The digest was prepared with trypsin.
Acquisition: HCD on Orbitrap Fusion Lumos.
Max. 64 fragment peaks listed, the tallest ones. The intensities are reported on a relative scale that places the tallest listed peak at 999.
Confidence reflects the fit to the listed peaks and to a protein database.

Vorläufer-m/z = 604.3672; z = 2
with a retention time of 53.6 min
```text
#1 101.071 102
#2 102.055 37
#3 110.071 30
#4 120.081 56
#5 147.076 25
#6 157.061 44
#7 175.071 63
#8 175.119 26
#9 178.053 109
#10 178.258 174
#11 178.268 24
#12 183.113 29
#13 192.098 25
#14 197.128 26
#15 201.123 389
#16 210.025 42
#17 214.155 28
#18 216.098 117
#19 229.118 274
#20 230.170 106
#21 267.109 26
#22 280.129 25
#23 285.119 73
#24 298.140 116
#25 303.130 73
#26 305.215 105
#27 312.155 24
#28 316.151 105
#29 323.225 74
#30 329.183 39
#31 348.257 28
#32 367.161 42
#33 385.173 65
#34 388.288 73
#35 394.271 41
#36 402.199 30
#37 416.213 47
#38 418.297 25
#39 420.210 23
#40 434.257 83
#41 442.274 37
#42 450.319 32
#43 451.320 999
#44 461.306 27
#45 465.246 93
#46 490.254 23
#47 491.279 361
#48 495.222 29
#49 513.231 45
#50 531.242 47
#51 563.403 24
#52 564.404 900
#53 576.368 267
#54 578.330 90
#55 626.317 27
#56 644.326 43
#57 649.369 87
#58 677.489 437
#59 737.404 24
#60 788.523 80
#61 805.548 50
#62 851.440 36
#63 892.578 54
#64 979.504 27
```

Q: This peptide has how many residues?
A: A total of 8 residues.

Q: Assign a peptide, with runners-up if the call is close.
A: DLSSQLLK(+304.21) - 0.99

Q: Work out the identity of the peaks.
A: {"Imm-Q": 101.071, "internal SS-28": 147.076, "internal SS-18": 157.061, "internal SS": 175.071, "a2": 201.123, "internal SQ": 216.098, "b2": 229.118, "internal SSQ-18": 285.119, "b3-18": 298.140, "internal SSQ": 303.130, "intact tag": 305.215, "b3": 316.151, "internal SQL": 329.183, "b4-18": 385.173, "internal LSSQ": 416.213, "y1": 451.320, "b5-18": 513.231, "b5": 531.242, "y2": 564.404, "b6-18": 626.317, "b6": 644.326, "y3": 677.489, "y4-17": 788.523, "y4": 805.548, "y5": 892.578}

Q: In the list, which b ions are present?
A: b2, b3, b5 and b6.

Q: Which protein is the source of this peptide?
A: Cytoplasmic dynein 1 heavy chain 1 (Dync1h1, Q9JHU4), residues 385 to 392.

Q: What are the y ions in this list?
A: y1, y2, y3, y4 and y5.